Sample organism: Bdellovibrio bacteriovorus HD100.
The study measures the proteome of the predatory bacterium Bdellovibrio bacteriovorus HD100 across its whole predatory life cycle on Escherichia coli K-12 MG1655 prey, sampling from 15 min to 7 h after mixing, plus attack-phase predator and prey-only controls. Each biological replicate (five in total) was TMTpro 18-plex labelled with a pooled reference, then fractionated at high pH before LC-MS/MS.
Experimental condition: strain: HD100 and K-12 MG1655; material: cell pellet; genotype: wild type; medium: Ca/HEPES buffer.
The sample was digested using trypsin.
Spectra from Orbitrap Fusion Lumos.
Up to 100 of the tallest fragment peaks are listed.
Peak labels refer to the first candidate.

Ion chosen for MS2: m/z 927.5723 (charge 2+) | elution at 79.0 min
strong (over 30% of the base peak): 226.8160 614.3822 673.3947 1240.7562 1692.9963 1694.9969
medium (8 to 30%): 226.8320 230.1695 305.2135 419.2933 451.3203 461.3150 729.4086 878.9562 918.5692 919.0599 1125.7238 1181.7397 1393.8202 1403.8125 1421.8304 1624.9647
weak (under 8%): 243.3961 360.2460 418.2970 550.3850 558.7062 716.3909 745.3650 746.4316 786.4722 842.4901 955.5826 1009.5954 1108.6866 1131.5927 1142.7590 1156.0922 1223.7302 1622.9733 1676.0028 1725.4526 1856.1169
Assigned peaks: 1240.7562 is b8, 673.3947 is b3, 614.3822 is y2, 451.3203 is y1, 919.0599 is parent-17^2+, 461.3150 is b1, 1181.7397 is y7, 1393.8202 is y9, 918.5692 is parent-18^2+, 729.4086 is y3, 305.2135 is cleaved tag, 1403.8125 is b9, 1125.7238 is b7, 842.4901 is y4, 1223.7302 is b8-17, 786.4722 is b4, 955.5826 is y5, 1108.6866 is b7-17
ID: [TMTpro]-RPDLILLDYK[TMTpro]
How sure: 0.99
Modifications: a TMTpro tag on the N-terminus and a TMTpro tag on K10 | Formula: C74[13C]14H146N16[15N]4O22 | Theoretical neutral mass: 1853.1272 Da | Share of listed intensity explained: 54% | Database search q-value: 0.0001 | Source protein: Two-component response regulator (Bd0233, Q6MR66) | Residues: 72-81 | Species: Bdellovibrio bacteriovorus